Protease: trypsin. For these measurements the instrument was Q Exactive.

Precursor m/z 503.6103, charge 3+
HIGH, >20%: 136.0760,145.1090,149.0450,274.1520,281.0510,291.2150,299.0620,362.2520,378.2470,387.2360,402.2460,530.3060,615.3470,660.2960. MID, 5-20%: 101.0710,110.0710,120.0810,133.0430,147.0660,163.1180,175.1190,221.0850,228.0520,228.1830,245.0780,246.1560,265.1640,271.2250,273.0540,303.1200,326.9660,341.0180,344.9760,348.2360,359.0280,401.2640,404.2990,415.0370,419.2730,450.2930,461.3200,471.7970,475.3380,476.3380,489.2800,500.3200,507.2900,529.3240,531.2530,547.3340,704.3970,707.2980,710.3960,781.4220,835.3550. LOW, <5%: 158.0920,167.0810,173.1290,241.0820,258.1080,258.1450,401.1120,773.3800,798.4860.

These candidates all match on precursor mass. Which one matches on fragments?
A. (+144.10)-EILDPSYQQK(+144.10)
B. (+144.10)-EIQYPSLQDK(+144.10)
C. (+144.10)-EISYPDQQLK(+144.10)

A ((+144.10)-EILDPSYQQK(+144.10)).

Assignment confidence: 99%
Marked peaks: 291.2150 y1 | 419.2730 y2 | 547.3340 y3 | 710.3960 y4 | 274.1520 b1 | 387.2360 b2 | 500.3200 b3 | 615.3470 b4 | 401.2640 y2-H2O | 402.2460 y2-NH3 | 529.3240 y3-H2O | 530.3060 y3-NH3 | 781.4220 b6-H2O | 246.1560 a1 | 101.0710 Imm-Q | 136.0760 Imm-Y | 145.1090 tag ion